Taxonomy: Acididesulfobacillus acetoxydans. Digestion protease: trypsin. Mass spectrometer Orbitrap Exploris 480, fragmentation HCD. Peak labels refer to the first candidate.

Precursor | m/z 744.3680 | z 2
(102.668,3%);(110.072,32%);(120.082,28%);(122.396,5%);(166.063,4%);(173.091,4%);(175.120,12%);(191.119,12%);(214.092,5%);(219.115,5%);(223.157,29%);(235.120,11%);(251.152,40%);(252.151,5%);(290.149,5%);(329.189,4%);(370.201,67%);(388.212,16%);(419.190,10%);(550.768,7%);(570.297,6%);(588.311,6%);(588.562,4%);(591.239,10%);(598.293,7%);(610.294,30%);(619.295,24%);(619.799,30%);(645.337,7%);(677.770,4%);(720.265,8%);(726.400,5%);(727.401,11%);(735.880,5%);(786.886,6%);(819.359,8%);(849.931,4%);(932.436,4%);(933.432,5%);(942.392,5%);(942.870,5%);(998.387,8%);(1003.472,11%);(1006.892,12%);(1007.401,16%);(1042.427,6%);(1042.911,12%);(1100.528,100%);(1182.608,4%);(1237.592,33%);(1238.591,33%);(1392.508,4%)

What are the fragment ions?
y_1 +R = 175.120 | y_2 +D = 290.149 | y_3 +E = 419.190 | y_5 +GD = 591.239 | y_7 +VE = 819.359 | y_8 +L = 932.436 | y_9 +A = 1003.472 | y_10 +P = 1100.528 | y_10(2+) = 550.768 | y_11 +H = 1237.592 | y_11(2+) = 619.295 | b_2 +HI = 251.152 | b_3 +H = 388.212 | y_11-H2O(2+) = 610.294 | b_3-H2O = 370.201 | a_2 = 223.157 | int HP = 235.120 | imm(H) = 110.072 | y_11(2+) M+1 = 619.799 | y_8 M+1 = 933.432 | y_11 M+1 = 1238.591

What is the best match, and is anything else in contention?
HIHPALVEGDEDR, 0.99

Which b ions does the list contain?
b2 and b3.

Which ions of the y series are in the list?
y1, y2, y3, y5, y7, y8, y9, y10 and y11.

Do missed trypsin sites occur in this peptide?
No.

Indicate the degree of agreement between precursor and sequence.
With a calculated m/z of 744.3655, the error comes to +3.4 ppm.